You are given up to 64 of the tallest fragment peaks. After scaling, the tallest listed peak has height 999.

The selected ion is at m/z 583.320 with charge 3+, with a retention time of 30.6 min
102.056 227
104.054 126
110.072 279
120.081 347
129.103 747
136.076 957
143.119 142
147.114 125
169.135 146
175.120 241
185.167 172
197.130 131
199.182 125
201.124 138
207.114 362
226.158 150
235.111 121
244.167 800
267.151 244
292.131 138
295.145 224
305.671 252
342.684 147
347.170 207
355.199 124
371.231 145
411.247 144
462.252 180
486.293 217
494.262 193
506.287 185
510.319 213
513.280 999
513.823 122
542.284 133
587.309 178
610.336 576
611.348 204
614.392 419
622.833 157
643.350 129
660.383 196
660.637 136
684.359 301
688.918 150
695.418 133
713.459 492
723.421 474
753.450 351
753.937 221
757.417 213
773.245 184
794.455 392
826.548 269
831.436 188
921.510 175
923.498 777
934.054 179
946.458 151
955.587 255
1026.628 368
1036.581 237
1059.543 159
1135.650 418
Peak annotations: 175.120 = y1, 587.309 = y5, 684.359 = y6, 342.684 = y6++, 831.436 = y7, 946.458 = y8, 1059.543 = y9, 622.833 = y11++, 757.417 = y14++, 235.111 = b2, 292.131 = b3, 207.114 = a2, 110.072 = imm(H), 120.081 = imm(F), 136.076 = imm(Y)
Sequences that fit:
1) AYGLVGKIDFPGAHFR | secure, 99%
Modified residues: none
Elemental formula: C83H122N22O20
Explained intensity: 23%
Backbone bonds with an ion: 9 of 15
Protein: Phosphoribosylamine--glycine ligase (purD, A0A8S0WN31)
Location: 395-410
Precursor neutral mass: 1746.938 Da
Likely co-fragmented peptide: RLQDPLAELVKIEPK/3 at m/z 583.68, with 147.114 = y1, 244.167 = y2, 486.293 = y4, 513.280 = b4, 610.336 = b5, 614.392 = y5, 713.459 = y6, 723.421 = b6, 794.455 = b7, 826.548 = y7, 923.498 = b8, 955.587 = y8, 1026.628 = y9, 1036.581 = b9, 1135.650 = b10

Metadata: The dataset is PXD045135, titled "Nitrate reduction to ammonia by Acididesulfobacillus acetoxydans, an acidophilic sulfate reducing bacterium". Derived from Acididesulfobacillus acetoxydans. Sample conditions: strain: DSM 29876; material: cells; medium: anoxic basal medium with glycerol and yeast extract; time: mid-exponential phase; treatment: nitrate as electron acceptor (20 mM nitrate). Digested with trypsin. Fragmentation was carried out by HCD, with Orbitrap Exploris 480 as the instrument.